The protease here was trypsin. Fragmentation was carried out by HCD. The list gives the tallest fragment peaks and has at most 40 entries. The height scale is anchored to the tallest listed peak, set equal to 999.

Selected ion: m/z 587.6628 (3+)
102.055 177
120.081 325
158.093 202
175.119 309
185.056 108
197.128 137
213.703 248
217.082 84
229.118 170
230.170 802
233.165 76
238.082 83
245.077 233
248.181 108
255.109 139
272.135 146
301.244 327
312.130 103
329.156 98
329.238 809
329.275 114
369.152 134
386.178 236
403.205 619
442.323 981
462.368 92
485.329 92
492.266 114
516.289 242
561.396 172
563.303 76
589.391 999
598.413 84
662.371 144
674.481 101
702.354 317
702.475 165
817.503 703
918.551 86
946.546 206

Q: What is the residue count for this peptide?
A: Peptide length = 14 residues.

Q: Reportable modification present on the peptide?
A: Yes, as follows: a TMT 6/10/11-plex tag on the N-terminus.

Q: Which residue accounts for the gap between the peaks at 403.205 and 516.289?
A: The match is leucine or isoleucine (L/I): gap 113.084, residue mass 113.084.

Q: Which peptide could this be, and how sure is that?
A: (+229.16)-VLFIDEIDAIGGNR
Estimated confidence: near certain, 99%
Competing matches: n/a

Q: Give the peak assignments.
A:
589.391  b3
442.323  b2
329.238  b1
230.170  tag ion
817.503  b5
403.205  y4
301.244  a1
120.081  imm(F)
702.354  y7
175.119  y1
516.289  y5
386.178  y4-NH3
245.077  int(DE)
946.546  b6
158.093  y1-NH3
102.055  imm(E)
561.396  a3
229.118  int(ID)
702.475  b4
272.135  y2-NH3
674.481  a4
329.156  y3-NH3
918.551  a6
217.082  int(DE-CO)